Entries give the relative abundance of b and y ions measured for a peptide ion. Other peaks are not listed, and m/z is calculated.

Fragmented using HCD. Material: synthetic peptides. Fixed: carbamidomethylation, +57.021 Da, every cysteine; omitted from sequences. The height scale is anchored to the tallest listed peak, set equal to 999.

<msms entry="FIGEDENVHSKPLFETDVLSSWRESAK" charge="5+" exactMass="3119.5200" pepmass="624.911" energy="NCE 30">
<x>147.113 218.150 261.160 305.182 318.181 432.222 475.738 532.280 581.814 622.320 639.328 665.018 677.325 689.852 694.029 739.715 754.373 772.738 776.405 810.752 827.907 853.766 863.437 884.449 892.108 932.976 935.123 950.469 954.130 1040.539 1063.553 1109.069 1162.621 1277.648 1378.696</x>
<height>340 40 559 80 40 20 200 180 380 460 240 40 120 460 60 739 400 160 240 200 699 220 240 240 999 659 80 539 220 140 240 80 60 40 40</height>
<label>"y1" "y2" "b2" "y3" "b3" "y7 2+" "y8 2+" "y9 2+" "y10 2+" "y16 3+" "y11 2+" "y17 3+" "b12 2+" "y12 2+" "y18 3+" "y19 3+" "y13 2+" "y20 3+" "y6" "y21 3+" "y14 2+" "y22 3+" "y7" "y15 2+" "y23 3+" "y16 2+" "y24 3+" "y8" "y25 3+" "y18 2+" "y9" "y19 2+" "y10" "y11" "y12"</label>
</msms>

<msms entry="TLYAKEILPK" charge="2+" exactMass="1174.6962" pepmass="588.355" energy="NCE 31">
<x>147.113 215.139 244.166 357.250 364.239 378.202 399.758 449.239 470.334 481.289 537.832 577.334 599.376 706.377 727.471 798.508 819.461 932.545 961.572</x>
<height>90 480 999 100 40 160 30 60 50 719 150 60 90 120 230 390 220 240 729</height>
<label>"y1" "b2" "y2" "y3" "y6 2+" "b3" "y7 2+" "b4" "y4" "y8 2+" "y9 2+" "b5" "y5" "b6" "y6" "y7" "b7" "b8" "y8"</label>
</msms>

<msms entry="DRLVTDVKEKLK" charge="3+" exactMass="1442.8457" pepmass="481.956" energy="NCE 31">
<x>147.113 260.197 323.218 350.685 372.753 385.219 388.292 464.267 517.334 528.788 585.336 592.835 645.429 649.377 700.362 799.431 859.525 927.526</x>
<height>200 60 110 20 889 30 40 20 260 30 50 60 160 120 999 120 20 20</height>
<label>"y1" "y2" "y5 2+" "b6 2+" "y6 2+" "b3" "y3" "b8 2+" "y4" "b9 2+" "b5" "b10 2+" "y5" "b11 2+" "b6" "b7" "y7" "b8"</label>
</msms>

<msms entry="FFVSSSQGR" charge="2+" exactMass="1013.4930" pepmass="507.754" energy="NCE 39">
<x>175.119 232.140 295.144 360.199 447.231 534.263 621.295 720.363 867.432</x>
<height>120 50 310 40 90 230 999 939 130</height>
<label>"y1" "y2" "b2" "y3" "y4" "y5" "y6" "y7" "y8"</label>
</msms>

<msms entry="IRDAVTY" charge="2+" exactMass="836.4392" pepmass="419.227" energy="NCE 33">
<x>182.081 270.192 283.129 328.690 385.219 456.257 555.325 656.373 724.362</x>
<height>999 50 290 80 120 460 719 270 20</height>
<label>"y1" "b2" "y2" "b6 2+" "b3" "b4" "b5" "b6" "y6"</label>
</msms>

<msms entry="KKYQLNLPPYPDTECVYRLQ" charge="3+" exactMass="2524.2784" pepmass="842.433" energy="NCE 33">
<x>129.102 147.076 257.197 260.160 388.227 416.262 444.769 493.295 541.821 548.319 579.325 623.353 640.801 661.403 678.393 729.393 775.446 819.385 838.424 888.530 967.467 989.491 1053.520 1068.514 1183.541 1245.699 1280.594</x>
<height>709 999 80 220 30 190 60 200 180 70 420 60 380 140 350 60 130 829 529 579 230 50 50 440 270 210 719</height>
<label>"b2 2+" "y1" "b2" "y2" "b6 2+" "y3" "b7 2+" "b8 2+" "b9 2+" "b4" "y4" "b10 2+" "y10 2+" "b5" "y5" "b12 2+" "b6" "y13 2+" "y6" "b7" "y7" "y16 2+" "y17 2+" "y8" "y9" "b10" "y10"</label>
</msms>

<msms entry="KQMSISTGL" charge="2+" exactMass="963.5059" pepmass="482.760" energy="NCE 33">
<x>132.102 189.123 257.161 290.171 294.662 338.178 377.203 388.201 475.233 577.319 588.317 675.349 776.397 833.419</x>
<height>938 999 72 217 24 36 84 144 289 60 397 132 132 205</height>
<label>"y1" "y2" "b2" "y3" "b5 2+" "b6 2+" "y4" "b3" "b4" "y6" "b5" "b6" "b7" "b8"</label>
</msms>

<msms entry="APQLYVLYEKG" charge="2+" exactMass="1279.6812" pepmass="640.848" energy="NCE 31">
<x>169.097 204.134 297.156 333.177 410.240 496.240 573.303 605.329 609.324 672.372 708.393 785.456 871.456 984.540 1077.562 1112.599</x>
<height>330 529 330 220 350 410 150 999 450 150 340 80 709 579 70 380</height>
<label>"b2" "y2" "b3" "y3" "b4" "y4" "b5" "y10 2+" "y5" "b6" "y6" "b7" "y7" "y8" "b9" "y9"</label>
</msms>

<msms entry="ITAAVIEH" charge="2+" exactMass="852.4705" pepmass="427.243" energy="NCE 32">
<x>156.077 215.139 285.119 286.176 357.213 398.203 456.282 497.272 568.309 639.346 740.394</x>
<height>999 300 589 30 40 460 80 210 320 430 320</height>
<label>"y1" "b2" "y2" "b3" "b4" "y3" "b5" "y4" "y5" "y6" "y7"</label>
</msms>